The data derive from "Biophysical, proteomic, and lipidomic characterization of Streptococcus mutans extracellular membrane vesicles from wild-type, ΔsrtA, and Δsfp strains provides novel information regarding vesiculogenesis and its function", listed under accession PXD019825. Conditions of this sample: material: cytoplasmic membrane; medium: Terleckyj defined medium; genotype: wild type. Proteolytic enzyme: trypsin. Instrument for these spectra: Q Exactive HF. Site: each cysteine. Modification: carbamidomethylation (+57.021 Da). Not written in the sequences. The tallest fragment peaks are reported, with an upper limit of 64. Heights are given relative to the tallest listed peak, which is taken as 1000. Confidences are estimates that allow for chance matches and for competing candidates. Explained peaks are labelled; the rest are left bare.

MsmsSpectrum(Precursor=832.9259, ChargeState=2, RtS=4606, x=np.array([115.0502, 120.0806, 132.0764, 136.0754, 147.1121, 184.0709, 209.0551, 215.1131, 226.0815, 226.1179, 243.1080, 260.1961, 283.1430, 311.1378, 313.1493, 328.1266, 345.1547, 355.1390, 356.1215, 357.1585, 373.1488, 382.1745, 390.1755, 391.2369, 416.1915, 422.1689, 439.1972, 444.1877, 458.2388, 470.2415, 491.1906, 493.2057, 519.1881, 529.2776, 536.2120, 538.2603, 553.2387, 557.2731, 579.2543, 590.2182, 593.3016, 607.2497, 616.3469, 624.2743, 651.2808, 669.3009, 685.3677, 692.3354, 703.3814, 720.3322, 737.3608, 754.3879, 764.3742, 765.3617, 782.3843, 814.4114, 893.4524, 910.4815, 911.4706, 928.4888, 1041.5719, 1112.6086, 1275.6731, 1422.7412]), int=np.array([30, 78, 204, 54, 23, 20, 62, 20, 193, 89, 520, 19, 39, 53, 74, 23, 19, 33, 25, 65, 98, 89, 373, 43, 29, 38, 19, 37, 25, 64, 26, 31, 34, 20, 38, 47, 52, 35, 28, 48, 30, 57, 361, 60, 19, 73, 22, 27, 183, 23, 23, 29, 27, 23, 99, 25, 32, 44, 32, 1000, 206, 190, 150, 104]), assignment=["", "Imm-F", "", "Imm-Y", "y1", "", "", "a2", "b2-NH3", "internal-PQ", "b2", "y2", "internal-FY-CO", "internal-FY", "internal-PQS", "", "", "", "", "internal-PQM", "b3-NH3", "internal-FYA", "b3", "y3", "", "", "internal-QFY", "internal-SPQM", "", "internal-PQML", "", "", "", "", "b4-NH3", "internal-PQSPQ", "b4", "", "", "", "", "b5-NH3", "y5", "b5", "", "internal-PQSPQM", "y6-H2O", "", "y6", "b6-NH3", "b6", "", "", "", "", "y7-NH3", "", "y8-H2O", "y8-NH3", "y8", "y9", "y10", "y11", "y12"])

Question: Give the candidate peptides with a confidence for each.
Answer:
1) NQFYALPQSPQMLK 0.99

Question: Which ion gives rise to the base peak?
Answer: m/z 928.4888 is identified as y8, representing the last 8 residues (PQSPQMLK), charge 1+.

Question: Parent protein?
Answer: Aspartate--tRNA(Asp/Asn) ligase (aspS1, Q8DSG3), residues 186 to 199.

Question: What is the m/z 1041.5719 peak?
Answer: Assignment for m/z 1041.5719: y9, i.e. the last 9 residues (LPQSPQMLK), charge 1+.